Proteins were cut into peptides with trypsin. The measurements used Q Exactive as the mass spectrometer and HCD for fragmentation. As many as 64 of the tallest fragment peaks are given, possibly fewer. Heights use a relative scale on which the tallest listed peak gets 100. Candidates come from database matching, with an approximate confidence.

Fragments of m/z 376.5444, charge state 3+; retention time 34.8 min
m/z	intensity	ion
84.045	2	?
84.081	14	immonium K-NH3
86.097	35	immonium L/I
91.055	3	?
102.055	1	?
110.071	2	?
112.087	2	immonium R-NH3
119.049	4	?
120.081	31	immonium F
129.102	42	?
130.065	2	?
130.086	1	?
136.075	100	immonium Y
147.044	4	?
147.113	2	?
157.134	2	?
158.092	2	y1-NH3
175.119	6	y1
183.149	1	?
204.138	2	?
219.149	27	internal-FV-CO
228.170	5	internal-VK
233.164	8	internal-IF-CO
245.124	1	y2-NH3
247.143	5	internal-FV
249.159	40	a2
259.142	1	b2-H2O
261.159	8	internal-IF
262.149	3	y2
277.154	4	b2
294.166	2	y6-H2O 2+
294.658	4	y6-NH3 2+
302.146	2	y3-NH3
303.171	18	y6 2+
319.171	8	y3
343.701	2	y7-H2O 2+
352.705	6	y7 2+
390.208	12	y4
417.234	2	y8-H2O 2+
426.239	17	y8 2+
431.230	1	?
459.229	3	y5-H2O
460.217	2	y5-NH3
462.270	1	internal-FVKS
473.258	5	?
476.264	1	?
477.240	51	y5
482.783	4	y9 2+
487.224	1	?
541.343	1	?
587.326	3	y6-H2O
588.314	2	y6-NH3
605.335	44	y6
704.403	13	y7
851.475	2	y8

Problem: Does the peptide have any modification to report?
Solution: Negative.

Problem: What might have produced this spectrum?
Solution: YIFVKSAGSR
Conf.: 0.99
Alternatives: nothing close

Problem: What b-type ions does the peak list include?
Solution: b2.